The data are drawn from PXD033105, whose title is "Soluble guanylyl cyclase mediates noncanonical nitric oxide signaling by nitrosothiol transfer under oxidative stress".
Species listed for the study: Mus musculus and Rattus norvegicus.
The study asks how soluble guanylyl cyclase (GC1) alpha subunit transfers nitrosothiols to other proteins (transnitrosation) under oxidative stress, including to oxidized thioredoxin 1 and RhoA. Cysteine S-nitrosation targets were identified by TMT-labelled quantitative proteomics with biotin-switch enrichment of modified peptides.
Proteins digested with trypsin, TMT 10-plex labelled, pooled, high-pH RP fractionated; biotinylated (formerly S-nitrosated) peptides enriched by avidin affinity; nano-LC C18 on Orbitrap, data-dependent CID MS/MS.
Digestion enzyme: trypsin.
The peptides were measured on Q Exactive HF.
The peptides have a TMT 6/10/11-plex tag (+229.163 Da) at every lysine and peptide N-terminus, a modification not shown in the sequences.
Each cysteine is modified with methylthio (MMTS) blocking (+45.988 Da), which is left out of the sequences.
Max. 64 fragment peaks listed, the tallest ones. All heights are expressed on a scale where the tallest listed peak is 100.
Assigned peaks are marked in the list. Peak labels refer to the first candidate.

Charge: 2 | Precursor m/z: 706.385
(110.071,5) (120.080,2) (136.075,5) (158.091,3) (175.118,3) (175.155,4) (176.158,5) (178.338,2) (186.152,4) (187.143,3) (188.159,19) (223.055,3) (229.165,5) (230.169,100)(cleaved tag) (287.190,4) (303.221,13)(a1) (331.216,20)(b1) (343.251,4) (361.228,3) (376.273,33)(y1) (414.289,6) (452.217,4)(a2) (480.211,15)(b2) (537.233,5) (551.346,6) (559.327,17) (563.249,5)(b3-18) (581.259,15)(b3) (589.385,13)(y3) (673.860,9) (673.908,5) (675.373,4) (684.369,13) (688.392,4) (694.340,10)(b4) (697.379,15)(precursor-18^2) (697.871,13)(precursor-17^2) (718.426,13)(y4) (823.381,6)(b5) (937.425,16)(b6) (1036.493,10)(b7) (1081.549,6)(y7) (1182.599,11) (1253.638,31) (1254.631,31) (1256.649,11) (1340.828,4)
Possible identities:
  TCTIENVK (prob. 99%)
Modified residues: only the fixed ones; Formula: C54[13C]8H108N12[15N]2O18S2; Matched intensity: 57%; Bonds covered: 7 of 7; Species: Rattus norvegicus; Precursor neutral mass: 1410.755 Da; Order taken from the database: none